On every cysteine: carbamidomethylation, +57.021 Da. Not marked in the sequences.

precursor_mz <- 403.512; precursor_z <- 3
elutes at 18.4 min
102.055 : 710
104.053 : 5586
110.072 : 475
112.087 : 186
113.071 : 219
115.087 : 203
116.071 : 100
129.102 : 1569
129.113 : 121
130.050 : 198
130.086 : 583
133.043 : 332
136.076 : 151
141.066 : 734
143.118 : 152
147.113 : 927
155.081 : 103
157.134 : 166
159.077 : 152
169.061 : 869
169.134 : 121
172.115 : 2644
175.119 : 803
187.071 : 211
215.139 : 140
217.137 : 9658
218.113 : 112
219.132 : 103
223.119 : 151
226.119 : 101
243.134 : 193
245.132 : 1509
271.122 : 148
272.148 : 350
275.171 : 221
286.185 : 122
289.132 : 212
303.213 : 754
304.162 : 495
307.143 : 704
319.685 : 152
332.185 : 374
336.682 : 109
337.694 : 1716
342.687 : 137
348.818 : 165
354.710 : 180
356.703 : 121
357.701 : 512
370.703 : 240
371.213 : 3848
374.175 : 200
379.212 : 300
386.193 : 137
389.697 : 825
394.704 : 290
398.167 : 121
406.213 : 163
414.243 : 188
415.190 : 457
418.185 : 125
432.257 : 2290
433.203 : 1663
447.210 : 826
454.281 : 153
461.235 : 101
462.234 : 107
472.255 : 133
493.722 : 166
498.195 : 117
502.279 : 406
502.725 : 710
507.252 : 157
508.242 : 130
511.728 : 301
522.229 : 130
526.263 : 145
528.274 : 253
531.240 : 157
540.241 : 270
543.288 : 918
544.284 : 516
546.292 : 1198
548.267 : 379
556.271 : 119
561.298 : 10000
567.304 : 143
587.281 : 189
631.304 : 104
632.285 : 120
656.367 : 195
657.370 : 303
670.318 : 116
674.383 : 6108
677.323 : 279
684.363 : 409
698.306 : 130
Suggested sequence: EGEDDRTVCK
Reliability: fairly confident
PTMs: only the fixed ones | Chemical formula: C46H77N15O21S | Matched intensity: 16% | Bond coverage: 9 of 9 | From protein: Clusterin (Clu, Q06890) | Organism: Mus musculus | Observed mass: 1207.514 Da
Peak assignments: 102.055 a1; 112.087 Imm-R-NH3; 129.102 y1-H2O; 129.113 Imm-R; 130.086 y1-NH3; 133.043 Imm-C(cam); 147.113 y1; 159.077 a2; 169.061 b2-H2O; 187.071 b2; 245.132 y4-H2O^2+; 289.132 y2-H2O; 307.143 y2; 332.185 y5^2+; 389.697 y6^2+; 406.213 y3; 447.210 y7^2+; 502.725 y8-H2O^2+; 507.252 y4; 511.728 y8^2+; 531.240 y9-H2O^2+; 540.241 y9^2+

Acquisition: The sample analysed here came from Mus musculus. Conditions of this sample: genotype: wild type; material: heart; extract: integral membrane fraction (carbonate-extracted); time: adult. enzyme=trypsin.